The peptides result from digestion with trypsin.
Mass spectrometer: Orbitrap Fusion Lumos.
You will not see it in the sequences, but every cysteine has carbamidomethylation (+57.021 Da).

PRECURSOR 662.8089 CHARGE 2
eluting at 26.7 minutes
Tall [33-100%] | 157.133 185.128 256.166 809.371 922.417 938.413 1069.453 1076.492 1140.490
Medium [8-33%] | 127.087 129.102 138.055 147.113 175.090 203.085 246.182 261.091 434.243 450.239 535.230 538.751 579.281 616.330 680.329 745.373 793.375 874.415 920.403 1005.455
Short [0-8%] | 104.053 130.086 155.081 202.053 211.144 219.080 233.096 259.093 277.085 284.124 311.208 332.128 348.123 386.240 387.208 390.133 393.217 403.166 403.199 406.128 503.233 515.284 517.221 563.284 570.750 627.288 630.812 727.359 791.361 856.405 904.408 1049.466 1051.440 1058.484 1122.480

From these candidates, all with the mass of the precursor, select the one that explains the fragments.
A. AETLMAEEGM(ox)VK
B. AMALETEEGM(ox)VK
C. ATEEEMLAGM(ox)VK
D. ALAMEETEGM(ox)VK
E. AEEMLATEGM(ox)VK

Answer D: ALAMEETEGM(ox)VK. Matched b and y ions stand at 6 for A, 10 for B, 5 for C, 16 for D and 7 for E.

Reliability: 0.99
Fragment matches: 147.113 [y1]; 246.182 [y2]; 393.217 [y3]; 450.239 [y4]; 579.281 [y5]; 680.329 [y6]; 809.371 [y7]; 938.413 [y8]; 1069.453 [y9]; 535.230 [y9 2+]; 1140.490 [y10]; 570.750 [y10 2+]; 627.288 [y11 2+]; 185.128 [b2]; 256.166 [b3]; 387.208 [b4]; 129.102 [y1-H2O]; 130.086 [y1-NH3]; 386.240 [y4-CH4SO]; 515.284 [y5-CH4SO]; 616.330 [y6-CH4SO]; 745.373 [y7-CH4SO]; 791.361 [y7-H2O]; 874.415 [y8-CH4SO]; 920.403 [y8-H2O]; 1005.455 [y9-CH4SO]; 1051.440 [y9-H2O]; 503.233 [y9-CH4SO 2+]; 1076.492 [y10-CH4SO]; 1122.480 [y10-H2O]; 538.751 [y10-CH4SO 2+]; 157.133 [a2]; 630.812 [precursor-CH4SO 2+]; 175.090 [internal-AM-CO]; 203.085 [internal-AM]; 233.096 [internal-ME-CO]; 259.093 [internal-EE]; 261.091 [internal-ME]; 332.128 [internal-AME]; 390.133 [internal-MEE]; 104.053 [imm M]